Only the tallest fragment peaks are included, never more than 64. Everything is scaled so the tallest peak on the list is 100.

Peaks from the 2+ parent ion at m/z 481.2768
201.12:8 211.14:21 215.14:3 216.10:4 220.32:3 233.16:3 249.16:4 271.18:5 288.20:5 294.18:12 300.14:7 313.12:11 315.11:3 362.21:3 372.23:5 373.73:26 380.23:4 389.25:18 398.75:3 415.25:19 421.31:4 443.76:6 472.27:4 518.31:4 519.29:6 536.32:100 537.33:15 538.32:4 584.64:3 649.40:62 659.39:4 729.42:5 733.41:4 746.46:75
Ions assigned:
y2	288.20
y3	389.25
y4	536.32
y5	649.40
y6	746.46
y6²⁺	373.73
b3	216.10
y2-NH3	271.18
y3-NH3	372.23
y4-H2O	518.31
y4-NH3	519.29
y6-NH3	729.42
y7-H2O²⁺	415.25
y8-H2O²⁺	443.76
p-H2O²⁺	472.27
int TL	215.14
Peptide call: GGTPLFTLR (almost certain)
Elemental formula: C44H72N12O12; Monoisotopic mass: 960.5393 Da; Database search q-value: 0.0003; Source protein: Dihydrolipoyllysine-residue succinyltransferase component of 2-oxoglutarate dehydrogenase complex, mitochondrial (Dlst, Q01205); Location: 137-145; Measured neutral mass: 960.539 Da; Peptide ends: one end was not made by the enzyme; Stretches of unproven order: G1-T3, L8-R9

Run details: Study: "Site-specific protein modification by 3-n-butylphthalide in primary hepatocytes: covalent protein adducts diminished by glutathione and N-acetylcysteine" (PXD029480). Sampled organism(s): Rattus norvegicus. The peptides result from digestion with trypsin. The data come from Q Exactive HF-X.